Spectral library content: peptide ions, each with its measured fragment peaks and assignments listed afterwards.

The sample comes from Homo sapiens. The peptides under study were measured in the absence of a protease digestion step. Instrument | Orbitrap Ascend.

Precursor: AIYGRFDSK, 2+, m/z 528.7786
(110.071,2%)
(120.081,3%) = F immonium
(132.102,2%)
(136.076,5%) = Y immonium
(145.098,2%)
(147.113,4%) = y1
(155.082,3%)
(157.134,9%) = a2
(159.113,2%)
(169.134,3%)
(173.129,7%)
(181.098,2%)
(185.165,1%)
(201.124,3%)
(213.088,2%)
(219.134,7%)
(226.119,3%)
(234.145,15%) = y2
(257.197,9%)
(259.165,4%)
(383.207,1%)
(407.747,1%)
(411.217,2%)
(418.213,2%)
(422.142,1%)
(422.721,2%)
(426.236,3%)
(428.772,1%)
(431.262,2%)
(450.212,2%)
(463.737,3%)
(471.780,4%)
(479.298,1%)
(493.261,2%) = y8++
(499.299,2%)
(510.258,2%)
(520.313,3%)
(607.299,2%)
(613.344,2%)
(617.361,8%)
(639.294,3%)
(709.367,5%) = y6
(716.432,3%)
(722.356,2%)
(740.371,4%)
(742.491,2%)
(752.384,3%)
(765.400,2%)
(811.443,5%)
(813.483,37%)
(823.411,28%) = b7
(839.438,12%)
(840.479,2%)
(854.419,2%) = y7-H2O
(872.426,41%) = y7
(884.524,11%)
(886.541,2%)
(898.477,2%)
(899.420,2%)
(908.458,2%)
(926.470,5%)
(1037.522,8%)
(1055.633,100%)
(1056.552,53%) = precursor
Estimated probability: 98%

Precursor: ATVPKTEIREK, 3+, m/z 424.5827
(110.060,2%)
(110.071,2%)
(127.087,1%)
(129.102,17%) = y1-H2O
(130.086,2%) = y1-NH3
(135.036,1%)
(136.076,3%)
(141.103,2%)
(145.098,5%) = a2
(147.113,2%) = y1
(155.082,2%) = b2-H2O
(159.113,5%)
(173.092,4%) = b2
(173.129,6%) = int. TV-CO
(175.090,2%)
(181.097,2%)
(183.113,1%) = int. TV-H2O
(187.108,1%)
(201.123,1%) = int. TV
(209.092,2%)
(226.155,12%) = int. PK
(233.129,1%)
(254.150,2%) = b3-H2O
(258.145,2%) = y2-H2O
(273.174,2%) = y4++
(327.201,1%) = int. PKT
(334.197,2%) = y8+++
(360.202,2%)
(362.206,2%)
(367.221,1%) = y9+++
(374.215,1%)
(418.578,1%) = precursor-H2O+++
(432.258,1%) = y3
(443.754,2%) = y7-NH3++
(455.683,1%)
(473.285,2%)
(506.285,1%)
(525.268,1%)
(544.321,1%)
(545.341,4%) = y4
(566.307,1%)
(590.341,4%)
(600.852,1%) = y10++
(601.353,3%)
(622.321,3%)
(629.326,2%)
(645.367,5%)
(647.335,3%)
(649.354,1%)
(674.380,6%) = y5
(680.374,2%)
(716.406,1%)
(746.421,3%)
(757.423,5%) = y6-H2O
(758.410,2%) = y6-NH3
(775.431,34%) = y6
(777.427,2%)
(872.484,8%)
(903.523,24%) = y7
(982.567,16%) = y8-H2O
(1000.580,100%) = y8
(1003.834,1%)
(1099.648,21%) = y9
(1173.422,1%)
Estimated probability: 99%

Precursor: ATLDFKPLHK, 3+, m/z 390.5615
(110.060,14%)
(110.071,35%) = H immonium
(111.044,11%)
(116.071,13%)
(120.081,62%) = F immonium
(123.081,10%)
(127.087,16%)
(129.102,97%) = y1-H2O
(130.086,31%) = y1-NH3
(132.102,10%)
(136.076,25%)
(139.075,9%)
(143.118,11%)
(145.097,29%) = a2
(147.113,21%) = y1
(149.023,72%)
(151.039,10%)
(151.076,13%)
(156.077,11%)
(159.065,22%)
(169.086,19%)
(169.134,10%)
(173.092,12%) = b2
(173.129,15%)
(183.150,17%)
(187.144,77%)
(197.129,13%)
(201.124,10%)
(232.015,15%)
(235.108,14%)
(252.197,29%)
(266.161,13%) = y2-H2O
(276.171,14%)
(284.172,29%) = y2
(301.128,13%)
(310.050,9%)
(319.118,10%)
(319.156,11%)
(327.126,12%)
(337.130,13%)
(337.166,29%)
(348.204,13%) = int. PLH
(355.140,9%)
(355.177,19%)
(366.214,11%)
(372.151,11%)
(372.181,16%)
(373.129,24%)
(373.234,28%)
(413.246,12%)
(433.750,17%) = y7-H2O++
(476.301,30%) = y4-H2O
(494.309,100%) = y4
(549.819,13%) = y9++
(591.210,39%)
(622.409,14%) = y5
(735.366,9%)
(738.396,12%)
(769.472,70%) = y6
(884.502,90%) = y7
(892.502,9%)
(896.557,24%)
(924.550,37%)
(997.585,49%) = y8
Estimated probability: 99%